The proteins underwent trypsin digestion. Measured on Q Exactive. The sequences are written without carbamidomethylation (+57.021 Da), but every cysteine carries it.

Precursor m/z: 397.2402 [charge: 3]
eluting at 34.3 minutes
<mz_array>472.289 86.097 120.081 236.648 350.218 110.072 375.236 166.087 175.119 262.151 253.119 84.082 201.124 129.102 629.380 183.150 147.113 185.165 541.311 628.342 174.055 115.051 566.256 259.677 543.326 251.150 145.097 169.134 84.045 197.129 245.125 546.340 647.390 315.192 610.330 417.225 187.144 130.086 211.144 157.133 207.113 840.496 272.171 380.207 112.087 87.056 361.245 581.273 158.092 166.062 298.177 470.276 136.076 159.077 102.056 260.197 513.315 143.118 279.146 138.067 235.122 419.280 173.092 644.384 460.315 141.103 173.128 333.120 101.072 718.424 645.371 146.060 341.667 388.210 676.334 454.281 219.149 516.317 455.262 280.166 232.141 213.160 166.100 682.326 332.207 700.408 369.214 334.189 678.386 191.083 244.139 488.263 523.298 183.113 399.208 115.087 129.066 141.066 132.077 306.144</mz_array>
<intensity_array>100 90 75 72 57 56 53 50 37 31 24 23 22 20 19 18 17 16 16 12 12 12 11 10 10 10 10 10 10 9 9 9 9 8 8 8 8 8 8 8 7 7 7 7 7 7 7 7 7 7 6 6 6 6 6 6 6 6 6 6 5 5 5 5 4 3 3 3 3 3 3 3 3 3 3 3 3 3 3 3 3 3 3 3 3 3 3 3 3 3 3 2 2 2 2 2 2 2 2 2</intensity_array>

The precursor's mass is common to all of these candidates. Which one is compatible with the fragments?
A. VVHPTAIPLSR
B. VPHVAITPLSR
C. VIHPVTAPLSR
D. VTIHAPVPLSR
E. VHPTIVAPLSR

It is C, VIHPVTAPLSR. Matches (b and y ions) = 6 for A, 8 for B, 13 for C, 7 for D and 10 for E.

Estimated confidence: firm
Fragment ions: 86.097 imm(L/I), 110.072 imm(H), 112.087 imm(R-NH3), 145.097 int TA-CO, 158.092 y1-NH3, 169.134 int PV-CO, 173.092 int TA, 173.128 int VT-CO, 175.119 y1, 183.113 int VT-H2O, 183.150 int PL-CO, 185.165 a2, 197.129 int PV, 201.124 int VT, 211.144 int PL, 213.160 b2, 235.122 int HP, 236.648 y4^2, 244.139 y2-H2O, 245.125 y2-NH3, 251.150 int IH, 262.151 y2, 272.171 y5^2, 280.166 int PVT-H2O, 298.177 int PVT, 315.192 b6-H2O^2, 332.207 b3-H2O, 334.189 int HPV, 350.218 b3, 369.214 int PVTA, 375.236 y3, 454.281 y4-H2O, 455.262 y4-NH3, 472.289 y4, 543.326 y5, 546.340 b5, 629.380 b6-H2O, 647.390 b6, 700.408 b7-H2O, 718.424 b7, 840.496 y8